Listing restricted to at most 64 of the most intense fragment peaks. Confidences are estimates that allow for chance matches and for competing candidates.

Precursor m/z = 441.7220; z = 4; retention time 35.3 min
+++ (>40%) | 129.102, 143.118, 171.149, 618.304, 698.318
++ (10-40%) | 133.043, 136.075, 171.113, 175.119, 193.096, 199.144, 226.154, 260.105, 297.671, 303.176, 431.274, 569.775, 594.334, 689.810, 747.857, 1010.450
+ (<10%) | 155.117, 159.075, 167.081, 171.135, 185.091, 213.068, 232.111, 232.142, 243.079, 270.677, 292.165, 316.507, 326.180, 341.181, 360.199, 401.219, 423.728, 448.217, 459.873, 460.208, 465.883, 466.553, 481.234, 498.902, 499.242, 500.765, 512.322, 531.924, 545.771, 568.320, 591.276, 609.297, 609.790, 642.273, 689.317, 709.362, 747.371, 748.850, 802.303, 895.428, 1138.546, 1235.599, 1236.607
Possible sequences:
1. AVVVC(cam)PKDE(cam)DYKQR (prob. 85%)
Mods: carbamidomethylation on C5 and carbamidomethylation on E9 | Elemental formula: C75H122N22O25S | Calculated mass: 1762.8672 Da | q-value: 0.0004 | Source protein: Heterogeneous nuclear ribonucleoprotein U (Hnrnpu, Q8VEK3) | Location: 579-592 | Organism: Mus musculus
Peak identities: 143.118 = a2, 618.304 = y9++, 171.149 = internal VV-CO, 698.318 = y10++, 136.075 = Y immonium, 1010.450 = y7, 133.043 = C(cam) immonium, 297.671 = y4++, 171.113 = b2, 569.775 = y8++, 175.119 = y1, 199.144 = internal VV, 594.334 = y4, 303.176 = y2, 689.810 = y10-NH3++, 226.154 = internal PK, 431.274 = y3, 747.857 = y11++, 260.105 = internal VC(cam), 895.428 = y6, 642.273 = internal PKDE(cam)D, 1235.599 = y9, 1236.607 = y9 13C, 465.883 = y10+++, 709.362 = y5, 689.317 = y10-H2O++, 1138.546 = y8, 498.902 = y11+++, 292.165 = internal YK, 531.924 = y12+++, 609.297 = y9-H2O++, 232.111 = internal VC(cam)-CO, 448.217 = y6++, 609.790 = y9-NH3++, 341.181 = internal PKD

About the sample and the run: The sample was taken from Mus musculus. Proteins were proteolysed with trypsin. Acquisition details: instrument Q Exactive Plus, fragmentation HCD.